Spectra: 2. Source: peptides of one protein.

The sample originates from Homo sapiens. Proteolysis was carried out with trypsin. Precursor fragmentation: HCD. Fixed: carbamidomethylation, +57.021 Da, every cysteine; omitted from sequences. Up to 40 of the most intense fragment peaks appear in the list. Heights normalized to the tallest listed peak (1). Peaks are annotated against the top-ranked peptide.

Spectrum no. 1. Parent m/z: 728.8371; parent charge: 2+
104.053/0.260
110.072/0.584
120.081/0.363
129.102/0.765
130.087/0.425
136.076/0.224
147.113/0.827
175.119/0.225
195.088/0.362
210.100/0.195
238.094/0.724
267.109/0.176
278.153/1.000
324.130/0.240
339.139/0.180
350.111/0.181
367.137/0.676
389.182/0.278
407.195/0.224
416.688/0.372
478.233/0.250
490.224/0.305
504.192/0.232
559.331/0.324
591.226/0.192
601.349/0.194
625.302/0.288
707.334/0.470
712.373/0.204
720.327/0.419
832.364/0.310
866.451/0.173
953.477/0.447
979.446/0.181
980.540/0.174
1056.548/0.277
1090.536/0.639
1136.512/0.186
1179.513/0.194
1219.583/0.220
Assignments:
mz,ion
147.113,y1
278.153,y2
407.195,y3
478.233,y4
625.302,y5
866.451,y7
953.477,y8
1090.536,y9
1219.583,y10
238.094,b2
367.137,b3
504.192,b4
591.226,b5
832.364,b7
416.688,b7++
979.446,b8
490.224,b8++
1179.513,b10
129.102,y1-H2O
130.087,y1-NH3
389.182,y3-H2O
210.100,a2
339.139,a3
720.327,prec-NH3++
267.109,int(HE)
104.053,Imm-M
110.072,Imm-H
120.081,Imm-F
Candidate sequences: {"(+43.01)-GHEHSIQFAEMK": "99%"}

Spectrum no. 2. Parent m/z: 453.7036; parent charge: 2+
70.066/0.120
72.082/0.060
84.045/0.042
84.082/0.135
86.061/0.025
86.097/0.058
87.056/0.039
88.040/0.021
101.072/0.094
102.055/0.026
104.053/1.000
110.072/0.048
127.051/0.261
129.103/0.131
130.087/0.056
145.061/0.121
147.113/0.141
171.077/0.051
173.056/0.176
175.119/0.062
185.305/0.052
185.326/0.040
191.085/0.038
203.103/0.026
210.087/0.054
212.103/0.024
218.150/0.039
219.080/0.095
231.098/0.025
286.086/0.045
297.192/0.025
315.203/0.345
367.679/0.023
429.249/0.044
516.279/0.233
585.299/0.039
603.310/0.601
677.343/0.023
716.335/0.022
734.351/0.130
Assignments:
mz,ion
147.113,y1
218.150,y2
315.203,y3
429.249,y4
516.279,y5
603.310,y6
734.351,y7
367.679,y7++
173.056,b2
129.103,y1-H2O
130.087,y1-NH3
297.192,y3-H2O
585.299,y6-H2O
716.335,y7-H2O
286.086,b3-H2O
145.061,a2
191.085,int(MS-CO)
212.103,int(NP)
219.080,int(MS)
70.066,Imm-P
84.082,Imm-K-NH3
87.056,Imm-N
88.040,Imm-D
104.053,Imm-M
Candidate sequences: {"GDMSSNPAK": "99%"}

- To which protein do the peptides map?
  Tenascin (TNC, P24821).